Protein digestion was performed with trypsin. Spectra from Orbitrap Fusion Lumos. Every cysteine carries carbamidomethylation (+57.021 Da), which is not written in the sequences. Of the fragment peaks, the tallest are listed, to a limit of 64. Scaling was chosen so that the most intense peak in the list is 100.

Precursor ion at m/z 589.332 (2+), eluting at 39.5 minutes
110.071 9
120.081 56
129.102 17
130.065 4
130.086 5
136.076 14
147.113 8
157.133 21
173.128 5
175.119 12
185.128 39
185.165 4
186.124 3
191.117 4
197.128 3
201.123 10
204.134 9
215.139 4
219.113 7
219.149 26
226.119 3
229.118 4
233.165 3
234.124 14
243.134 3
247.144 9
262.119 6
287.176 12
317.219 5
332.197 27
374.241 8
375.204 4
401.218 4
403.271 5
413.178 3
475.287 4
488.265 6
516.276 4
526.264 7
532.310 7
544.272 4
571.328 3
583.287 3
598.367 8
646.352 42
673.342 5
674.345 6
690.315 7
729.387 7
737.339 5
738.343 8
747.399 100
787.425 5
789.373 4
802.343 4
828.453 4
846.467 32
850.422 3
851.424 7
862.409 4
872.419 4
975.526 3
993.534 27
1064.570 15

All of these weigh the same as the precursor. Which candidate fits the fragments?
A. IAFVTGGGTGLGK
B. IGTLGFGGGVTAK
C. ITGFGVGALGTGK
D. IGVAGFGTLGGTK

Answer: A

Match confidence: 99%
Matched peaks:
mz,ion
147.113,y1 +K
204.134,y2 +G
317.219,y3 +L
374.241,y4 +G
475.287,y5 +T
747.399,y9
846.467,y10 +V
993.534,y11 +F
1064.570,y12 +A
185.128,b2 +IA
332.197,b3 +F
532.310,b5 +VT
646.352,b7 +GG
129.102,y1-18
130.086,y1-17
186.124,y2-18
729.387,y9-18
828.453,y10-18
975.526,y11-18
488.265,y11-18^2+
571.328,b6-18
157.133,a2
173.128,internal-VT-28
191.117,internal-AF-28
201.123,internal-VT
219.113,internal-AF
219.149,internal-FV-28
247.144,internal-FV
120.081,imm. F